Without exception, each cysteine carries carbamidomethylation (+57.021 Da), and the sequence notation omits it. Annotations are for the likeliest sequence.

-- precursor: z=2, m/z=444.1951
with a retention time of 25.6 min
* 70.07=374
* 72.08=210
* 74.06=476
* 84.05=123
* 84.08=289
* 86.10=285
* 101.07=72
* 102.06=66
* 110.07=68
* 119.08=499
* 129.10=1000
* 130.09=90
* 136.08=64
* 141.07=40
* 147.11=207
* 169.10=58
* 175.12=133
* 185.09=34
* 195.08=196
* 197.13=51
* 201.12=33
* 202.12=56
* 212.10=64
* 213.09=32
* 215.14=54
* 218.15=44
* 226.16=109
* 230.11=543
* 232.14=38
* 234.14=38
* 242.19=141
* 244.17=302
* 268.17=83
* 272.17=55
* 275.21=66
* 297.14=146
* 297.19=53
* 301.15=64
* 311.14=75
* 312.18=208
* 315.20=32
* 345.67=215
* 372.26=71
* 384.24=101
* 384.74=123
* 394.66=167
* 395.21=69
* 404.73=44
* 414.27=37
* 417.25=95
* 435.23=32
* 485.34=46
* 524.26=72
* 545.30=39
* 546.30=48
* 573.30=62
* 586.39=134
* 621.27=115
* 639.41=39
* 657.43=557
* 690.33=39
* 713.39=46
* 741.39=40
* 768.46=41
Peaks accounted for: 175.12 = y(1) | 312.18 = y(2) | 230.11 = b(2) | 212.10 = b(2)-H2O | 213.09 = b(2)-NH3 | 101.07 = a(1) | 202.12 = a(2) | 74.06 = immonium T | 84.05 = immonium E-H2O | 102.06 = immonium E | 110.07 = immonium H
ID: QTECGHR (confidence 80%)
Observed mass: 886.376 Da

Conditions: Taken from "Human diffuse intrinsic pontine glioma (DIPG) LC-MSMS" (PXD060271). Source organism: Homo sapiens. Experimental condition: material: cells; extract: anti-Flag immunoprecipitation. Proteolysis: trypsin. Recorded with HCD fragmentation (instrument: Q Exactive HF).